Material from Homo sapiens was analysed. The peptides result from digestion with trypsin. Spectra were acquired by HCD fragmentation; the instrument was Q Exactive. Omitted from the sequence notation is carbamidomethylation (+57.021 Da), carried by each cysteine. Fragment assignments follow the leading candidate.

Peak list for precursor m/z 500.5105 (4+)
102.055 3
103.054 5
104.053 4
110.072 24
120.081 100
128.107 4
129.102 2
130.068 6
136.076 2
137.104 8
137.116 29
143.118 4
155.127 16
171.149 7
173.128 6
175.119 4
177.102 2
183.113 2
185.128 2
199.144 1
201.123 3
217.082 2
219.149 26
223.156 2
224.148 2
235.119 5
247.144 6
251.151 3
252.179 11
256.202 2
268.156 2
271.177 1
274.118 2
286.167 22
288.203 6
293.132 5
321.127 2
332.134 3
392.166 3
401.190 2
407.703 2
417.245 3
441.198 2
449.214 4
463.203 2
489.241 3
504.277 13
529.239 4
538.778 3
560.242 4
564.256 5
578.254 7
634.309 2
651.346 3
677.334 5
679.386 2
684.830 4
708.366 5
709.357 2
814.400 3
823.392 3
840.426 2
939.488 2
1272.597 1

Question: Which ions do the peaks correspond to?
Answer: 102.055 imm. E, 104.053 imm. M, 110.072 imm. H, 120.081 imm. F, 136.076 imm. Y, 137.116 y1-H2O+, 155.127 y1+, 171.149 int. VV-CO, 173.128 int. VT-CO, 183.113 int. VT-H2O, 199.144 int. VV, 201.123 int. VT, 219.149 a2+, 223.156 int. IH-CO, 224.148 int. SK[Label:13C(6)15N(2)], 247.144 b2+, 251.151 int. IH, 268.156 y2-H2O+, 274.118 y4-NH3++, 286.167 y2+, 401.190 y3+, 407.703 y6++, 504.277 b5+, 529.239 int. HIYD, 564.256 y4+, 677.334 y5+, 814.400 y6+, 1272.597 y10+

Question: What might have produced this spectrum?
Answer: FVVTGSK[Label:13C(6)15N(2)]DETIHIYDMK[Label:13C(6)15N(2)]
Reliability: 99%

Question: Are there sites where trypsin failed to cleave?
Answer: None.

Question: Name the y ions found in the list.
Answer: y1, y2, y3, y4, y5, y6 and y10.